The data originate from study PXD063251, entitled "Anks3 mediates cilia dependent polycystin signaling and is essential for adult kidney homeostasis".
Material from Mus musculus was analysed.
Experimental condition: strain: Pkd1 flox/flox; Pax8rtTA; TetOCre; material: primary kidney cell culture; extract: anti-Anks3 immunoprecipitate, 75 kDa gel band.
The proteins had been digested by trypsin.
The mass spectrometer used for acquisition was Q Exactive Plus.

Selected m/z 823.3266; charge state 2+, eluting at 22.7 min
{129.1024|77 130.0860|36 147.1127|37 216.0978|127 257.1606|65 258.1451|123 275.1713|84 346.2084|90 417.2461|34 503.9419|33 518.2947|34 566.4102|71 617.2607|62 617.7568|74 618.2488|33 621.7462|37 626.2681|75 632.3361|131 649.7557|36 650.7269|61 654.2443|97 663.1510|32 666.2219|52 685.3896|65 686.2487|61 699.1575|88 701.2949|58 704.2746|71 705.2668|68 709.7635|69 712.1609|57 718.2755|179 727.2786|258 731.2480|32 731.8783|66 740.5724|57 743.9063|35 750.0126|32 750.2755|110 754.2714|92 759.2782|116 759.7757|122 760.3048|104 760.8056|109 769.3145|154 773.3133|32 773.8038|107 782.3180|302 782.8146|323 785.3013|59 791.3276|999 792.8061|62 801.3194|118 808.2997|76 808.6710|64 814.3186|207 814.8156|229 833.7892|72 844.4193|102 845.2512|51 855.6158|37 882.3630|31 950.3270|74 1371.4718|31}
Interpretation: NTDQASM(+15.99)PDNTAAQK + a calcium ion in place of two protons (+37.947 Da) (site open) [very likely]
Measured neutral mass: 1644.639 Da
Identified fragments: 791.3276 (precursor-CH4SO(2+)); 814.8156 (precursor-NH3(2+)); 814.3186 (precursor-H2O(2+)); 632.3361 (y6); 216.0978 (b2); 258.1451 (y2-NH3); 346.2084 (y3); 275.1713 (y2); 129.1024 (y1-H2O); 257.1606 (y2-H2O); 147.1127 (y1); 649.7557 (y12-NH3(2+)); 130.0860 (y1-NH3); 518.2947 (y5); 417.2461 (y4); 882.3630 (y8); 1371.4718 (b13)